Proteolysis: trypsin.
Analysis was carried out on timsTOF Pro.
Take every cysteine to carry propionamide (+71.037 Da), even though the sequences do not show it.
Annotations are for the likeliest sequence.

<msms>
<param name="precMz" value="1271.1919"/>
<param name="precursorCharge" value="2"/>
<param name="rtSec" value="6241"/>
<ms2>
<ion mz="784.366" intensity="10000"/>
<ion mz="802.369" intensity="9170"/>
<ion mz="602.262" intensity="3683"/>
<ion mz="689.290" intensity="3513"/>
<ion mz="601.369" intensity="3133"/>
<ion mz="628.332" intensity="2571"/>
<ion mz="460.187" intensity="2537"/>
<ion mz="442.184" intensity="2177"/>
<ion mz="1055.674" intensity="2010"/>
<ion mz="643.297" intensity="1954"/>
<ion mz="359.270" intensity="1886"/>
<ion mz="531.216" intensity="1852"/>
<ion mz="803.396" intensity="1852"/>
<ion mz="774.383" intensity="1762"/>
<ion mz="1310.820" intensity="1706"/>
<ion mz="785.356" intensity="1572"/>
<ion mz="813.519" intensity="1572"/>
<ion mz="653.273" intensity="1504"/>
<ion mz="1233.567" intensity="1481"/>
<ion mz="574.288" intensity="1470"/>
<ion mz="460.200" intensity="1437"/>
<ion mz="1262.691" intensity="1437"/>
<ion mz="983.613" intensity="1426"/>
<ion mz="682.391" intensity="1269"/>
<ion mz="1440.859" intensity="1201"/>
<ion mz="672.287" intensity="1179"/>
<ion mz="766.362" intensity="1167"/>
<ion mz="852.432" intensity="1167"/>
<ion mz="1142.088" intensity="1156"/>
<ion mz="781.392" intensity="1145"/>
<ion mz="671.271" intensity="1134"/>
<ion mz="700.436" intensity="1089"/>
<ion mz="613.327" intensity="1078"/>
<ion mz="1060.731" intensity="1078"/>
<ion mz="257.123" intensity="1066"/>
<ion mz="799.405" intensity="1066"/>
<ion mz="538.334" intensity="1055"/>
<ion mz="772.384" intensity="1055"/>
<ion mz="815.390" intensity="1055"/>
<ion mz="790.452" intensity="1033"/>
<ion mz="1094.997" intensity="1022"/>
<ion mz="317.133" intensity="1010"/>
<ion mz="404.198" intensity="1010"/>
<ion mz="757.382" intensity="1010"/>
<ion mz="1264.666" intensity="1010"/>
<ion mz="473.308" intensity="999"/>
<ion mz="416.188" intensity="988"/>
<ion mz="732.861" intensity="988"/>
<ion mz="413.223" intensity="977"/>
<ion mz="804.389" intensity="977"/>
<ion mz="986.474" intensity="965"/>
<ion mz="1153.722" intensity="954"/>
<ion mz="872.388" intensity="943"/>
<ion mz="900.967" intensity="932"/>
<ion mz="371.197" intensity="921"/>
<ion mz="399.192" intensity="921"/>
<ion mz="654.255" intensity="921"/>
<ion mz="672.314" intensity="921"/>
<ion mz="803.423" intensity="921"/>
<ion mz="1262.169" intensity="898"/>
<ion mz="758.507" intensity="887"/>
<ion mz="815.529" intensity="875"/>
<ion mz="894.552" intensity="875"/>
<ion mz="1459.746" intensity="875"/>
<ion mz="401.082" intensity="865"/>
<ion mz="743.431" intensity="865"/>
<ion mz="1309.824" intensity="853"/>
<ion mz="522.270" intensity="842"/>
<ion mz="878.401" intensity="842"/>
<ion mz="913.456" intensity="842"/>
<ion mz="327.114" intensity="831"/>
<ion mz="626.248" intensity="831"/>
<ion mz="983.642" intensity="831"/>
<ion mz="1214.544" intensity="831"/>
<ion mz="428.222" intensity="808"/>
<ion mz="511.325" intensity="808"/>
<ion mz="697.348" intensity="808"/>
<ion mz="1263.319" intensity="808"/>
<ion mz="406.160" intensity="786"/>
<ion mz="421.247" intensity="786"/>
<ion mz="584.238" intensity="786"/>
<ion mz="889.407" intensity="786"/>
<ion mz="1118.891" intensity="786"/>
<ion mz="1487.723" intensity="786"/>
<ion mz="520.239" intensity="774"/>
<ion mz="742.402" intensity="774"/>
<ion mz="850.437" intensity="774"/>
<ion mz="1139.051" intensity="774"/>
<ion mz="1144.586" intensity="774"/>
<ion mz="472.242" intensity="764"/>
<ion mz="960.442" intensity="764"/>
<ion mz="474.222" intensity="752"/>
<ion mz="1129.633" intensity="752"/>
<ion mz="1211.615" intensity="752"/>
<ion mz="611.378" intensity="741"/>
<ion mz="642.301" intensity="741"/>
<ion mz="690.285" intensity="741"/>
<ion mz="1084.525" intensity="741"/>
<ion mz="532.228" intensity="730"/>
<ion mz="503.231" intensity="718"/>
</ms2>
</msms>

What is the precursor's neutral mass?
Take the m/z, subtract 1.00728, multiply what remains by 2, and you get 2540.369 Da.

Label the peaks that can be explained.
y3 at 359.270, b4-H2O at 442.184, b4 at 460.187, y4 at 473.308, a5 at 503.231, b5 at 531.216, b6-H2O at 584.238, y5 at 601.369, b6 at 602.262, b7-H2O at 671.271, b7 at 689.290, y6 at 700.436, a8 at 774.383, b8-H2O at 784.366, b8 at 802.369, y7 at 813.519, y9 at 983.613, y11 at 1153.722, b12-H2O at 1214.544, p-H2O(2+) at 1262.169, p-NH3(2+) at 1262.691, y13 at 1309.824, y14 at 1440.859, b15 at 1487.723

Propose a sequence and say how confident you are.
EGVCAASLPTTMGVVAGILVQNVLK, 99%

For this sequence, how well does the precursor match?
Calculated m/z: 1271.1926; error: -0.5 ppm.